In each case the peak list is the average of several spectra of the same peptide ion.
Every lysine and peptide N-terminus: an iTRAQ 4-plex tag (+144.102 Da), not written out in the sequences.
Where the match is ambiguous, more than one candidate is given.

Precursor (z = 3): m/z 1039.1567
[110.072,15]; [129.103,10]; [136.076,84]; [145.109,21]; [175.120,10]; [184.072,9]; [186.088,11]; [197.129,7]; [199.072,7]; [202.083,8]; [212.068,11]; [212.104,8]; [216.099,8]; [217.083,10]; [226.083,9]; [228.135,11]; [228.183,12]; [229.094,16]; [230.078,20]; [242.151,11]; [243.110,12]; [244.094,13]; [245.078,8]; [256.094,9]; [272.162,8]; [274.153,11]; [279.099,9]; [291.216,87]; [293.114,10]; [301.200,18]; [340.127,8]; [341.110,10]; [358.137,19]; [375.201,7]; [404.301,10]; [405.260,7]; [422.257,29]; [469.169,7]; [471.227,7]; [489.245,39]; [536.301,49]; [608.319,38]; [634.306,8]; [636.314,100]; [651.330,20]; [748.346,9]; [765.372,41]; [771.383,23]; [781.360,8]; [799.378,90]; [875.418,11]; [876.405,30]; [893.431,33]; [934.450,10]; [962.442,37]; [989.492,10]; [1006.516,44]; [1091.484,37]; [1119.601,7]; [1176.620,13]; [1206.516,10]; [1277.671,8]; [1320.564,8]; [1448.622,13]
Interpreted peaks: 291.216 [y1] | 422.257 [y2] | 536.301 [y3] | 651.330 [y4] | 765.372 [y5] | 893.431 [y6] | 1006.516 [y7] | 1119.601 [y8] | 1176.620 [y9] | 1277.671 [y10] | 274.153 [b1] | 375.201 [b2] | 489.245 [b3] | 636.314 [b4] | 799.378 [b5] | 962.442 [b6] | 1091.484 [b7] | 634.306 [y4-NH3] | 748.346 [y5-NH3] | 875.418 [y6-H2O] | 876.405 [y6-NH3] | 989.492 [y7-NH3] | 781.360 [b5-H2O] | 608.319 [a4] | 771.383 [a5] | 934.450 [a6] | 186.088 [internal GQ] | 199.072 [internal DT-H2O] | 202.083 [internal ND-CO] | 216.099 [internal TN] | 217.083 [internal DT] | 226.083 [internal EN-H2O] | 229.094 [internal NGG] | 230.078 [internal ND] | 242.151 [internal QI] | 243.110 [internal QN] | 244.094 [internal EN] | 272.162 [internal TGI] | 279.099 [internal YD] | 293.114 [internal YE] | 358.137 [internal QND] | 471.227 [internal IQND] | 136.076 [Y immonium] | 145.109 [tag ion]
Top candidate: ETNFYYENGGQIYDTGIIQNDNMK, firm
Elemental formula: C131[13C]6H203N33[15N]2O46S
Bond coverage: 17 of 23
Order not fixed by the main ion series: N8-D14

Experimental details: The material is from Plasmodium falciparum. The data were collected using HCD fragmentation.